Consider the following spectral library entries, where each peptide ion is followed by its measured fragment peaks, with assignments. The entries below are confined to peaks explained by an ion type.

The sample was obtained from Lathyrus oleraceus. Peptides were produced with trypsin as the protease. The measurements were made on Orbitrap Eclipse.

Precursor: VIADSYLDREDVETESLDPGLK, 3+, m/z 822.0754
414.272:100 [y4]
185.165:59 [a2]
1126.533:48 [y20²⁺]
1034.007:21 [y18²⁺ M+1]
213.160:20 [b2]
729.418:12 [y7]
1091.021:12 [y19²⁺]
959.503:11 [y9]
1033.499:11 [y18²⁺]
129.102:8 [y1-H2O]
1183.076:8 [y21²⁺]
989.987:8 [y17²⁺]
1277.600:7 [b11]
1117.528:7 [y20-H2O²⁺]
1088.547:7 [y10]
268.166:6 [PGL internal]
529.303:5 [y5]
155.082:5 [PG internal]
130.086:5 [y1-NH3]
147.113:4 [y1]
317.214:4 [y3]
251.104:4 [SY internal]
ID confidence: 99%